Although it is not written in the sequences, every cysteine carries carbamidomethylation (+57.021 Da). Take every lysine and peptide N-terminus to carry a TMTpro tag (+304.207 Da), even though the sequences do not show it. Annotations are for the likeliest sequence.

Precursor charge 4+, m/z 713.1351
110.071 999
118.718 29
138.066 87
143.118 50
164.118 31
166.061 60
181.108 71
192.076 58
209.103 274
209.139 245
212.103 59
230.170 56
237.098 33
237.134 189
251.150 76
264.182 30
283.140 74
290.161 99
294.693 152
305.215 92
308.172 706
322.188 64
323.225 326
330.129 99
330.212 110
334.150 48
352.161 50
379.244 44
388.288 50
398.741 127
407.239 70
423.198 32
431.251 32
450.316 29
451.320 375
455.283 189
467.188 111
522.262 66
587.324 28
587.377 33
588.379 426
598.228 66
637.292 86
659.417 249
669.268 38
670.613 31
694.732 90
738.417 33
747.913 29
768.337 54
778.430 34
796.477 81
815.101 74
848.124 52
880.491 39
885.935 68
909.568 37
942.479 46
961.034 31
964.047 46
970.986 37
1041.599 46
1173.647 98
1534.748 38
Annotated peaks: y1 +K 451.320; y2 +H 588.379; y2^2 294.693; y3 +A 659.417; y3^2 330.212; y4 +H 796.477; y4^2 398.741; y5^2 +L 455.283; b16^2 970.986; y14-H2O^2 880.491; internal PNA 283.140; internal AHV 308.172; internal LHA 322.188; internal VDD 330.129; internal HVD 352.161; internal AHVD 423.198; internal HVDD 467.188; Imm-H 110.071; cleaved tag 305.215
Ranking:
- VAHVDDMPNALSALSDLHAHK | 85%
Formula: C112[13C]14H203N31[15N]4O37S; Precursor error: -1.3 ppm; Cleavages seen: 5 of 20; From protein: Hemoglobin subunit alpha (HBA1, P69905); Protein positions: 71-91; Neutral mass: 2848.511 Da

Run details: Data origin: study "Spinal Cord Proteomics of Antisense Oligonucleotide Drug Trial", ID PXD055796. Organism(s): Homo sapiens. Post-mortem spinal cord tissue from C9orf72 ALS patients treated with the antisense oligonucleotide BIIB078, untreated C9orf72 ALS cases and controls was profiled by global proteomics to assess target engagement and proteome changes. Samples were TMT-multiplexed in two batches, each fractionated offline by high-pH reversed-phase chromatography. The sample: run type: fraction series; material: spinal cord tissue; extract: high-pH reversed-phase peptide fraction; fraction: 23. Digestion enzyme: trypsin. Acquisition details: instrument Orbitrap Astral, fragmentation HCD.